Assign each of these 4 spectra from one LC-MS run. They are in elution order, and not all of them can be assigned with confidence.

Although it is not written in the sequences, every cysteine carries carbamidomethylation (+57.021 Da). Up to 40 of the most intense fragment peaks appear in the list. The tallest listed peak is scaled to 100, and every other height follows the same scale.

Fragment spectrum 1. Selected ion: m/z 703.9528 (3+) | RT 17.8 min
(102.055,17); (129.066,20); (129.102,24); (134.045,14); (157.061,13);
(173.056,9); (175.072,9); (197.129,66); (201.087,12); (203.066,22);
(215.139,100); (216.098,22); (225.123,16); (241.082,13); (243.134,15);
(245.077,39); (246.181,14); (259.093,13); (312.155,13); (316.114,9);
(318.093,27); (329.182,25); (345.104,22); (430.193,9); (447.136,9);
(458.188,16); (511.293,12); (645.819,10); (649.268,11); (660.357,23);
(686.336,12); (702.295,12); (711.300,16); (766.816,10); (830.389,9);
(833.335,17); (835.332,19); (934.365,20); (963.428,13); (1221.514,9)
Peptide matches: {"EISDDEAEEEKGEKEEED": "90%"}
Chemical formula: C83H128N20O44 | Intensity explained: 60% | Observed mass: 2108.837 Da
Assignments:
y1: 134.045
y5: 649.268
y7: 835.332
y8: 963.428
y10: 1221.514
y12++: 711.300
y14++: 833.335
y16++: 934.365
b2: 243.134
y2-H2O: 245.077
y12-H2O++: 702.295
y13-H2O++: 766.816
b2-H2O: 225.123
b3-H2O: 312.155
a1: 102.055
a2: 215.139
int SD-CO: 175.072
int EA: 201.087
int SD: 203.066
int EE-H2O: 241.082
int EE: 259.093
int DEA: 316.114
int SDD: 318.093
int SDDE: 447.136

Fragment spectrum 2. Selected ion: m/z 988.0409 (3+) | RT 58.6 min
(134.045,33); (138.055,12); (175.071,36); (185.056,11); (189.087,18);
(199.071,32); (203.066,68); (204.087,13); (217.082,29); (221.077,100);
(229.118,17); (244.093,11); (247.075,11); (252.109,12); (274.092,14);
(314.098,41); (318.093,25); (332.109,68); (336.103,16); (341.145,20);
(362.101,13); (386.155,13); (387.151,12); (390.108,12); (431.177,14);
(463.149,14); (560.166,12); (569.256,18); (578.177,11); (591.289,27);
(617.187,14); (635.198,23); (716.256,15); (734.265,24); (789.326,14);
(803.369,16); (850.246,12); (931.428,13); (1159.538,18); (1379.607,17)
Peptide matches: {"DTDMDGVGDQCDNCPLEHNPDQLDSD": "90%"}
Chemical formula: C114H172N34O53S3 | Intensity explained: 81% | Protein: Thrombospondin-1 (THBS1, P07996) | Residues: 823-848 | Observed mass: 2961.101 Da
Assignments:
y1: 134.045
y2: 221.077
y3: 336.103
y7: 789.326
y12: 1379.607
b2: 217.082
b3: 332.109
b4: 463.149
b5: 578.177
b6: 635.198
b7: 734.265
y2-H2O: 203.066
y3-H2O: 318.093
y4-H2O: 431.177
b2-H2O: 199.071
b3-H2O: 314.098
b5-H2O: 560.166
b6-H2O: 617.187
b7-H2O: 716.256
a2: 189.087
int LD: 229.118
int DQ: 244.093
int DM: 247.075
int HN: 252.109
int PDQ: 341.145
int DMD: 362.101
int CDN: 390.108
int PDQLD: 569.256
int PLEHN: 591.289

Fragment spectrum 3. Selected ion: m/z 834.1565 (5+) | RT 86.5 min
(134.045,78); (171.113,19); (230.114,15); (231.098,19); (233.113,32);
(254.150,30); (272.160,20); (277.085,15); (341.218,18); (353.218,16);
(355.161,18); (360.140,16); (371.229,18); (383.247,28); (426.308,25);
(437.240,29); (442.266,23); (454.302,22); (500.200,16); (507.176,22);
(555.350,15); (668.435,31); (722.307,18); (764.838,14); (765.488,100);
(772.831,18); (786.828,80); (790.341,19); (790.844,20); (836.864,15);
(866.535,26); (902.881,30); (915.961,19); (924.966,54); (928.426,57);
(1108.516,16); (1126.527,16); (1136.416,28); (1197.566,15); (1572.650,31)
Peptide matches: {"LGLGIDEDDPTADDTSAAVTEEM[+15.9949]PPLEGDDDTSRMEEVD": "55%", "none of these": "45%"}
Observed mass: 4165.746 Da
Assignments:
y1: 134.045
y2: 233.113
y16++: 902.881
b2: 171.113
b4: 341.218
b5: 454.302
b9: 928.426
b11: 1126.527
b12: 1197.566
b11-H2O: 1108.516
a5: 426.308
int SAA: 230.114
int AVT-H2O: 254.150
int AVT: 272.160
int TEE: 360.140
int PPLE: 437.240
int PTADD: 500.200
int TEEM[+15.9949]: 507.176

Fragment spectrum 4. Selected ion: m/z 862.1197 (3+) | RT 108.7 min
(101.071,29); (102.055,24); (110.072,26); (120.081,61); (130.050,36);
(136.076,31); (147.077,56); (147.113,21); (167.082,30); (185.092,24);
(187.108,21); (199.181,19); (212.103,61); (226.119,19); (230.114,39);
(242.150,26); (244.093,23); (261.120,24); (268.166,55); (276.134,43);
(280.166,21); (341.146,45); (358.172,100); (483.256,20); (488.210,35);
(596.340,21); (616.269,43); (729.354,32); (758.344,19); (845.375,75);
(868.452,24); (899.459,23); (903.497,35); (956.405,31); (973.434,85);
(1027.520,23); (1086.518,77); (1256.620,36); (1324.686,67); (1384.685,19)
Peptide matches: {"VSVFQTQLPSLGAGLLQSREDPNQ": "90%"}
Chemical formula: C112H182N32O38 | Intensity explained: 75% | Protein: Protein transport protein Sec24B (SEC24B, O95487) | Residues: 808-831 | Observed mass: 2583.337 Da
Assignments:
y1: 147.077
y2: 261.120
y3: 358.172
y6: 758.344
y7: 845.375
y8: 973.434
y9: 1086.518
y11: 1256.620
y13: 1384.685
b2: 187.108
b8: 903.497
y1-NH3: 130.050
y2-NH3: 244.093
y3-NH3: 341.146
y8-NH3: 956.405
b3-H2O: 268.166
int PS-H2O: 167.082
int PS: 185.092
int PN: 212.103
int QT: 230.114
int QL: 242.150
int FQ: 276.134
int PSLGAG: 483.256
int SRED: 488.210
immonium Q: 101.071
immonium E: 102.055
immonium F: 120.081

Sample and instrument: The sample is from Homo sapiens. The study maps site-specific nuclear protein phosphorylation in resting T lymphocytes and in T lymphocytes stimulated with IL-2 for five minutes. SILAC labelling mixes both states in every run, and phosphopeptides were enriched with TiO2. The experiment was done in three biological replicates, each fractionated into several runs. Conditions of this sample: material: T lymphocyte nuclei; silac mix: resting vs IL-2 stimulated 5 min. Fragmentation by HCD.